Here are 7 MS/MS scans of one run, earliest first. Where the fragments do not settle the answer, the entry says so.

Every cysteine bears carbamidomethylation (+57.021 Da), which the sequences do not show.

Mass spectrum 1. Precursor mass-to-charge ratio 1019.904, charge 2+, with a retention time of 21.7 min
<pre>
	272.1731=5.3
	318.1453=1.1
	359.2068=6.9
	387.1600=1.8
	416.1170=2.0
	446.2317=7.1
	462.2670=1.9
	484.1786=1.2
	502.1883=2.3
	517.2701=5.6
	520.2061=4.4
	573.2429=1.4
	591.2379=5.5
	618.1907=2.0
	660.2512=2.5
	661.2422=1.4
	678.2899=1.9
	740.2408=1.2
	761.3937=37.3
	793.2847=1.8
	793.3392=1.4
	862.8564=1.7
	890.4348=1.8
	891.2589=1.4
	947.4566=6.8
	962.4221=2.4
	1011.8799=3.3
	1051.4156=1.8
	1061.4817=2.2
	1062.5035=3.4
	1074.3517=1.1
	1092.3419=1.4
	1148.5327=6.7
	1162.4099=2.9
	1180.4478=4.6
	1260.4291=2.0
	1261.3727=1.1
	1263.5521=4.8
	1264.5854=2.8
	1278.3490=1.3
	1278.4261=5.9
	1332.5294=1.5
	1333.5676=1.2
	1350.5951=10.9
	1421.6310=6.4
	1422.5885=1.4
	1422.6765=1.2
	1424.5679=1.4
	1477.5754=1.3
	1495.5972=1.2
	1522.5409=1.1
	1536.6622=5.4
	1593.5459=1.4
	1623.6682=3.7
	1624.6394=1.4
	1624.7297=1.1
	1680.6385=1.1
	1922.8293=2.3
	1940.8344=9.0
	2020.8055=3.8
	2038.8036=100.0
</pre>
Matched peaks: [(272.1731, "y2"), (359.2068, "y3"), (446.2317, "y4"), (517.2701, "y5"), (761.3937, "y7"), (890.4348, "y8"), (947.4566, "y9"), (1061.4817, "y10"), (1148.5327, "y11"), (1263.5521, "y12"), (1350.5951, "y13"), (1421.6310, "y14"), (1536.6622, "y15"), (1623.6682, "y16"), (862.8564, "y17++"), (416.1170, "b3"), (618.1907, "b5"), (1092.3419, "b10"), (1278.4261, "b12"), (1522.5409, "b14"), (1593.5459, "b15"), (1680.6385, "b16"), (1333.5676, "y13-NH3"), (318.1453, "b3-H3PO4"), (520.2061, "b5-H3PO4"), (591.2379, "b6-H3PO4"), (793.2847, "b8-H3PO4"), (1074.3517, "b10-H2O"), (1051.4156, "b11-H3PO4"), (1180.4478, "b12-H3PO4"), (1260.4291, "b12-H2O"), (1261.3727, "b12-NH3"), (1424.5679, "b14-H3PO4"), (1495.5972, "b15-H3PO4"), (2038.8036, "parent")]
Likeliest peptide: S[Phospho]FTSDASDSNGEPFASSPR, 0.90; or SFT[Phospho]SDASDSNGEPFASSPR, 0.10
Localization is not certain.

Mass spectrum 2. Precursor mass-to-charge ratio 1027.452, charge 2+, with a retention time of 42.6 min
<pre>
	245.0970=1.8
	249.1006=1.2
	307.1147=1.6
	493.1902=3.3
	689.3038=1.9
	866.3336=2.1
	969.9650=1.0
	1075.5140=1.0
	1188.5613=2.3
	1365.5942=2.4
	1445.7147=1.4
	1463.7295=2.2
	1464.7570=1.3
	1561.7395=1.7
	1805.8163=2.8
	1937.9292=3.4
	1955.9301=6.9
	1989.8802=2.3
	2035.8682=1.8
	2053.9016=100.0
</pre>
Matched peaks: [(866.3336, "y8"), (1365.5942, "y13"), (1561.7395, "y15"), (1805.8163, "y17"), (249.1006, "b2"), (493.1902, "b4"), (689.3038, "b6"), (1075.5140, "b10"), (1188.5613, "b11"), (1463.7295, "y15-H3PO4"), (2053.9016, "parent")]
Likeliest peptide: [Gln->pyro-Glu]-QHPM[Oxidation]PVSVEAIGSSSS[Phospho]SFK, 0.15; or [Gln->pyro-Glu]-QHPM[Oxidation]PVSVEAIGSSSSS[Phospho]FK, 0.15; or [Gln->pyro-Glu]-QHPM[Oxidation]PVSVEAIGSSS[Phospho]SSFK, 0.10; or [Gln->pyro-Glu]-QHPM[Oxidation]PVSVEAIGSS[Phospho]SSSFK, 0.10; or other, 0.50
Localization is not certain.

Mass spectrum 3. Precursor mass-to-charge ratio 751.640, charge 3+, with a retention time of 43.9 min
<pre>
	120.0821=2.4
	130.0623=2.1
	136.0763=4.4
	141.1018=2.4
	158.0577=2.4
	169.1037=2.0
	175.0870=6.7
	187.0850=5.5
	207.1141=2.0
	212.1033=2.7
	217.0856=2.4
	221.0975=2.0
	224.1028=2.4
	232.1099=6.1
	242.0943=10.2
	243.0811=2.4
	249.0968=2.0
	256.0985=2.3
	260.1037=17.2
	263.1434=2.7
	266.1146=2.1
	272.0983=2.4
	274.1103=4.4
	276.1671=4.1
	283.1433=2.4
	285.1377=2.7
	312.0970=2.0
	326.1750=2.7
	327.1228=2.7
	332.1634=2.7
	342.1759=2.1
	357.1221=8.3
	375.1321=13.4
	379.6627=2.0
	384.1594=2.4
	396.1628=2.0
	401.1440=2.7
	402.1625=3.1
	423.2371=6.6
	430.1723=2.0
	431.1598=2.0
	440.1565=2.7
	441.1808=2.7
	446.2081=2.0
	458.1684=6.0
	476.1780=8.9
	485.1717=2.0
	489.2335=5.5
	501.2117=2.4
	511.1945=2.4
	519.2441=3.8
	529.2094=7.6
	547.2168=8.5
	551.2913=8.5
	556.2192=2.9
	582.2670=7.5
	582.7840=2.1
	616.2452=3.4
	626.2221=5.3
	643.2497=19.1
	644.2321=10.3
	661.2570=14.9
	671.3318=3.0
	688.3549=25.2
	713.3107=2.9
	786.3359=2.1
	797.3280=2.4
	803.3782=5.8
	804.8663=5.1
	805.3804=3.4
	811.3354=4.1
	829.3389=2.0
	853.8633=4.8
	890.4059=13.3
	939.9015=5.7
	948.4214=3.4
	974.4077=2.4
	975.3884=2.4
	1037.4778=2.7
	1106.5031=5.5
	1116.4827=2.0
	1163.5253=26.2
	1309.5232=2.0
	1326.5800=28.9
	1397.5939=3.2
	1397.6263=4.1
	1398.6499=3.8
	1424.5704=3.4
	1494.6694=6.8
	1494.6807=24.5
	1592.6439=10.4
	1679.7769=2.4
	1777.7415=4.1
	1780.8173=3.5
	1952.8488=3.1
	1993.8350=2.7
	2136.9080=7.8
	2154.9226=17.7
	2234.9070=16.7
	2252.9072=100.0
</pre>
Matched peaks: nothing assigned
Likeliest peptide: unknown

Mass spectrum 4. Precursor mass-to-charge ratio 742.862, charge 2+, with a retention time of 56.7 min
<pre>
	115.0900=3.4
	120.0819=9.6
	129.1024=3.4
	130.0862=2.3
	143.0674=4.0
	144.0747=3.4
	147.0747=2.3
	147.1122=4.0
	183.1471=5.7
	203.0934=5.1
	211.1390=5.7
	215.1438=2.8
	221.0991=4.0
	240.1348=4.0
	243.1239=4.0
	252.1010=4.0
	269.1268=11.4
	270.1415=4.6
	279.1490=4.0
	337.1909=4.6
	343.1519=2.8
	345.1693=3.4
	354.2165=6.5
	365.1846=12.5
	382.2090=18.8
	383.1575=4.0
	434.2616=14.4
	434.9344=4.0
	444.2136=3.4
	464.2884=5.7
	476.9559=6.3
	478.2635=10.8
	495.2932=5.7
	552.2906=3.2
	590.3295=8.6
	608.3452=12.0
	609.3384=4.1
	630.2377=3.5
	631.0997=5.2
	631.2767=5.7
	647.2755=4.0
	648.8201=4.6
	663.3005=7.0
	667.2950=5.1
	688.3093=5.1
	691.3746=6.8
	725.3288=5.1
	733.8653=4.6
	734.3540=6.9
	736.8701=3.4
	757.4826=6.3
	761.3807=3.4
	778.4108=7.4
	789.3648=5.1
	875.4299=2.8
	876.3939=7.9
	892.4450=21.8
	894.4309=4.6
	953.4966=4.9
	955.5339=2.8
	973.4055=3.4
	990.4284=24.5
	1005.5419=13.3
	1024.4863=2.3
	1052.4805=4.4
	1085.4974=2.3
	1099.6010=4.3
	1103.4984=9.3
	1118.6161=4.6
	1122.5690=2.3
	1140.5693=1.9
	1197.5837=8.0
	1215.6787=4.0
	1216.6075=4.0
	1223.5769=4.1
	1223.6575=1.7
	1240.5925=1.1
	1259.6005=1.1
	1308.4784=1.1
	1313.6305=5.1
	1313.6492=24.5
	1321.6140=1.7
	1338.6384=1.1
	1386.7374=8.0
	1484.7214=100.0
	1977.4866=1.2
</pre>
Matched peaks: [(147.1122, "y1"), (464.2884, "y4"), (631.2767, "y5"), (688.3093, "y6"), (789.3648, "y7"), (876.3939, "y8"), (990.4284, "y9"), (1103.4984, "y10"), (1216.6075, "y11"), (1313.6492, "y12"), (269.1268, "b3"), (382.2090, "b4"), (495.2932, "b5"), (609.3384, "b6"), (129.1024, "y1-H2O"), (130.0862, "y1-NH3"), (590.3295, "y6-H3PO4"), (691.3746, "y7-H3PO4"), (778.4108, "y8-H3PO4"), (892.4450, "y9-H3PO4"), (973.4055, "y9-NH3"), (1005.5419, "y10-H3PO4"), (1085.4974, "y10-H2O"), (1118.6161, "y11-H3PO4"), (1215.6787, "y12-H3PO4"), (608.3452, "y12-H3PO4++"), (648.8201, "y12-NH3++"), (252.1010, "b3-NH3"), (365.1846, "b4-NH3"), (478.2635, "b5-NH3"), (144.0747, "a2"), (354.2165, "a4"), (733.8653, "parent-H2O++"), (734.3540, "parent-NH3++"), (1484.7214, "parent"), (120.0819, "imm F")]
Likeliest peptide: GNPLLNSTGS[Phospho]FAVK, 0.99

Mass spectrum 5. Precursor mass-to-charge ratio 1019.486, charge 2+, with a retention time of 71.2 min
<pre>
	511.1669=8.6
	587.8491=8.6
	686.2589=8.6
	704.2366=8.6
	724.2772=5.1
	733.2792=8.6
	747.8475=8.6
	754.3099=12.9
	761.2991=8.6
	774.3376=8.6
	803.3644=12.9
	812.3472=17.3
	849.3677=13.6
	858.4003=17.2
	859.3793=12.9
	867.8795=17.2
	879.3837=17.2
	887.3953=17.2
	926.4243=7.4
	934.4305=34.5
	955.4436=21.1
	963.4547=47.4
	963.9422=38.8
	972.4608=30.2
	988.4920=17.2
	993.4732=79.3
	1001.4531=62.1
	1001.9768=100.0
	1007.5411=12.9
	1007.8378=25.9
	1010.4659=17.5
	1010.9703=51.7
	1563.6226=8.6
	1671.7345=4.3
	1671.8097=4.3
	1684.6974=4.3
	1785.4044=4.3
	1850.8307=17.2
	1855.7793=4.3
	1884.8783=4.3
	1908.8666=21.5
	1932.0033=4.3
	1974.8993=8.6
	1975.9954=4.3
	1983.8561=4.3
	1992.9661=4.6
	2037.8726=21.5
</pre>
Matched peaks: nothing assigned
Likeliest peptide: unknown

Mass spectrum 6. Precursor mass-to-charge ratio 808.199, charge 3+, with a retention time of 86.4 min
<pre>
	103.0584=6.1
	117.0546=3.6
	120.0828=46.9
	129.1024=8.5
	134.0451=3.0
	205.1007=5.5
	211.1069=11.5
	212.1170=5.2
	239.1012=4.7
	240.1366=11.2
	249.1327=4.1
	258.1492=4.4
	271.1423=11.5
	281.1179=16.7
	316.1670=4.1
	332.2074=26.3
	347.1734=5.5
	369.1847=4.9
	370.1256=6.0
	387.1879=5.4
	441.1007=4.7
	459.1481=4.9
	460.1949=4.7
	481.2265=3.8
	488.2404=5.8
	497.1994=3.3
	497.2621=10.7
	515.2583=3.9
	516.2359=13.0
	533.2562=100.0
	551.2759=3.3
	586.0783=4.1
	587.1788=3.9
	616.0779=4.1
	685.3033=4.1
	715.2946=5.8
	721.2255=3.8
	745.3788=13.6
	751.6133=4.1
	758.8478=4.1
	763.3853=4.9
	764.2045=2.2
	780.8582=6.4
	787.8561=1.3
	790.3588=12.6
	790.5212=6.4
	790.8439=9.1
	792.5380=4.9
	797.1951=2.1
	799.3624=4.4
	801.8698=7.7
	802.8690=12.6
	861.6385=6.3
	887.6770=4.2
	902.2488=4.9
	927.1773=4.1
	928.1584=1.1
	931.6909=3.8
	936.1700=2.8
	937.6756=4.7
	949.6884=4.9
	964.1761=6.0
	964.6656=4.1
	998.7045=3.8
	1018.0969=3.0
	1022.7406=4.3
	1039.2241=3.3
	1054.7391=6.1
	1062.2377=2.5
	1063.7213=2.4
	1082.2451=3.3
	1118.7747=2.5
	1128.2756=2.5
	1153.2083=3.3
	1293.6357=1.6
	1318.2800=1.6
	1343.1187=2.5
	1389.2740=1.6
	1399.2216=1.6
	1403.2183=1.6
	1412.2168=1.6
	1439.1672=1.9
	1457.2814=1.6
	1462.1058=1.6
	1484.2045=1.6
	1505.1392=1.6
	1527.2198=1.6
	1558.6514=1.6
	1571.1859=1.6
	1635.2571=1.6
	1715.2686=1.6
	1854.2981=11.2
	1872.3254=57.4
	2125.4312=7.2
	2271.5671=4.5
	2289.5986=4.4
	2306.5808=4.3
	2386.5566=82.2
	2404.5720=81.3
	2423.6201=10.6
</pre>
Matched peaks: nothing assigned
Likeliest peptide: not identified

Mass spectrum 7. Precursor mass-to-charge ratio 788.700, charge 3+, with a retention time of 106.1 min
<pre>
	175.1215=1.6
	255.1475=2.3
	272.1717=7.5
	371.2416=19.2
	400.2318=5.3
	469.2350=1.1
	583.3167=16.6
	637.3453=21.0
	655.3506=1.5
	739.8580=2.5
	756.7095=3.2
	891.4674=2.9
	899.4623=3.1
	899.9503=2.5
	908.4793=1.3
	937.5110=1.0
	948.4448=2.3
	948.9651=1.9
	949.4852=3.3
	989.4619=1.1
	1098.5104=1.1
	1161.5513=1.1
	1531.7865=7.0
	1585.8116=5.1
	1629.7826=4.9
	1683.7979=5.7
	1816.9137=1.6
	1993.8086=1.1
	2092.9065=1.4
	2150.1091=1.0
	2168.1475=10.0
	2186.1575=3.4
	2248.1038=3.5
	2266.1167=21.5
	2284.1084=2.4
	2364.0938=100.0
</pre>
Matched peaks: [(175.1215, "y1"), (272.1717, "y2"), (371.2416, "y3"), (583.3167, "y5"), (989.4619, "y8"), (1629.7826, "y15"), (400.2318, "b4"), (2092.9065, "b20"), (255.1475, "y2-NH3"), (469.2350, "y4-NH3"), (891.4674, "y8-H3PO4"), (1531.7865, "y15-H3PO4"), (637.3453, "b7-H3PO4"), (1683.7979, "b17-H3PO4"), (948.4448, "b19-H3PO4++"), (2364.0938, "parent")]
Likeliest peptide: VGSRPGT[Phospho]PGGVSSRPQT[Phospho]PDVPR, 0.55; or VGSRPGTPGGVSS[Phospho]RPQT[Phospho]PDVPR, 0.15; or VGSRPGTPGGVS[Phospho]SRPQT[Phospho]PDVPR, 0.15; or other, 0.15
Localization is not certain.

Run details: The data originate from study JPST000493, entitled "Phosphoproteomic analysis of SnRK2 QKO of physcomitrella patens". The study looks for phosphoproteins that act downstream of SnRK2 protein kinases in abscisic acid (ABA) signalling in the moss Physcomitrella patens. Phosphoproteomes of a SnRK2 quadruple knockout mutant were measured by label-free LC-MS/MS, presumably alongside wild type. The sample: organism: Physcomitrella patens. enzyme=trypsin. Spectrometer: TripleTOF 5600.